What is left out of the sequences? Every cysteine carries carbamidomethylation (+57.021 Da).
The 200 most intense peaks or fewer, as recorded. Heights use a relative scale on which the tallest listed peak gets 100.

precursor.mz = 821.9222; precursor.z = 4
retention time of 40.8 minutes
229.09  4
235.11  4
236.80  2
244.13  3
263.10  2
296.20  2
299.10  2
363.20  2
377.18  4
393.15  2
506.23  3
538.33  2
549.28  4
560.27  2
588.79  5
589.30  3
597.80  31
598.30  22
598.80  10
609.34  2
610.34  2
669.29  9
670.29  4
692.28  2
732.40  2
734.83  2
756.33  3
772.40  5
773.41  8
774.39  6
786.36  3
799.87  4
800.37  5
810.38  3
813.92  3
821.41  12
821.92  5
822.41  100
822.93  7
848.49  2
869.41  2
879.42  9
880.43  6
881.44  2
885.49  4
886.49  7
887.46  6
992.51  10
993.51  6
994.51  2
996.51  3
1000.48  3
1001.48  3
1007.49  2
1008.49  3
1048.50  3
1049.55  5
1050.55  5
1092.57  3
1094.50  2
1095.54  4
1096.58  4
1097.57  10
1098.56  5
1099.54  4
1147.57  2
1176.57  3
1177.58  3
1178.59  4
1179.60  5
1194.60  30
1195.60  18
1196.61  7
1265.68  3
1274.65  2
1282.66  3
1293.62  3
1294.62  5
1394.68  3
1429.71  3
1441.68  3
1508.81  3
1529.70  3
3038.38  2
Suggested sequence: DFDKYPIIVDSNEQILSLPPIINCDHTK 0.90
Modifications: only the fixed ones; Molecular formula: C147H230N36O47S; Cleavages seen: 9 of 27; Precursor neutral mass: 3283.660 Da
Fragment matches:
mz,ion
1000.48,y8
549.28,y9^2
1194.60,y10
597.80,y10^2
996.51,y17^2
263.10,b2
506.23,b4
669.29,b5
879.42,b7
992.51,b8
1293.62,b11
1176.57,y10-H2O
1177.58,y10-NH3
588.79,y10-H2O^2
235.11,a2
821.92,precursor^4
244.13,DK internal
538.33,PIIVD internal
598.30,PIINC internal
589.30,y10-H2O^2 M+1
670.29,b5 M+1
880.43,b7 M+1
881.44,b7 M+2
993.51,b8 M+1
994.51,b8 M+2
1001.48,y8 M+1
1178.59,y10-NH3 M+1
1179.60,y10-NH3 M+2
1195.60,y10 M+1
1196.61,y10 M+2
Likely co-fragmented peptide: LSFDEYIYFVSTR, charge 2, m/z 820.41; its peaks: y3 363.20, y5 609.34, y6 772.40, y7 885.49

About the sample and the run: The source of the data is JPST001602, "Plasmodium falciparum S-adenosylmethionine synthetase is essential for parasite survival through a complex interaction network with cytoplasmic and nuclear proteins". The sample: organism: Plasmodium falciparum; strain: NF54; extract: streptavidin pull-down of biotinylated proteins; method: nanoLC-MS/MS Orbitrap Exploris 480 DDA positive mode. Peptides were generated by digestion with trypsin. Fragmentation by HCD.